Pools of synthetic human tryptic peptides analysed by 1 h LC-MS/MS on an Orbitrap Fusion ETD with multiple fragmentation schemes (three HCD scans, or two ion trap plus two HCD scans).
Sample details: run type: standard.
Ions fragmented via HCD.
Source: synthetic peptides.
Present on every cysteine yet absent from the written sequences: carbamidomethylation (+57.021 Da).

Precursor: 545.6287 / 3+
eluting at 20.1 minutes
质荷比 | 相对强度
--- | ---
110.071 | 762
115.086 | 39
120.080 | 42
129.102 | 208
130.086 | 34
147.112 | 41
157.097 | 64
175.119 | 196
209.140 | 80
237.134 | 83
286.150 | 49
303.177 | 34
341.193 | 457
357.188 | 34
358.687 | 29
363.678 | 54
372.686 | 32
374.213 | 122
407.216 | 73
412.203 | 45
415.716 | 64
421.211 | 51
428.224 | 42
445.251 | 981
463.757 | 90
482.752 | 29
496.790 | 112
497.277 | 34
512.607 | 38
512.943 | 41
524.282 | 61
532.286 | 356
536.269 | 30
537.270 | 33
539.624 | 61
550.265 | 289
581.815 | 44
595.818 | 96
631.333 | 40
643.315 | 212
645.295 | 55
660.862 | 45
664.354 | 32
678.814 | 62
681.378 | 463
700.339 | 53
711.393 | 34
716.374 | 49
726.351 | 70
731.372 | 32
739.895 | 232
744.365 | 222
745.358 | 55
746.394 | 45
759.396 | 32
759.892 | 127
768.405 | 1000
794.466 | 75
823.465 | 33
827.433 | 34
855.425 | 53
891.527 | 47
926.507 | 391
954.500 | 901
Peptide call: VGGTGRDTPLHVAAQR (0.99)
PTMs: none
Theoretical neutral mass: 1633.8649 Da
Share of listed intensity explained: 80%
Cleavages seen: 11 of 15
Residues whose order the peaks leave open: G3-T4, G5-D7, H11-V12
Annotation:
- 175.12: y1
- 303.18: y2
- 374.21: y3
- 445.25: y4
- 681.38: y6
- 341.19: y6^2
- 794.47: y7
- 496.79: y9^2
- 660.86: y12^2
- 739.90: y14^2
- 768.41: y15^2
- 512.61: y15^3
- 157.10: b2
- 643.32: b7
- 744.37: b8
- 372.69: b8^2
- 421.21: b9^2
- 954.50: b10
- 595.82: b12^2
- 631.33: b13^2
- 286.15: y2-NH3
- 357.19: y3-NH3
- 428.22: y4-NH3
- 664.35: y6-NH3
- 759.40: y15-H2O^2
- 759.89: y15-NH3^2
- 726.35: b8-H2O
- 363.68: b8-H2O^2
- 412.20: b9-H2O^2
- 129.10: a2
- 926.51: a10
- 539.62: p-H2O^3
- 209.14: HV-CO internal
- 237.13: HV internal
- 110.07: immonium H
- 512.94: y15^3 iso1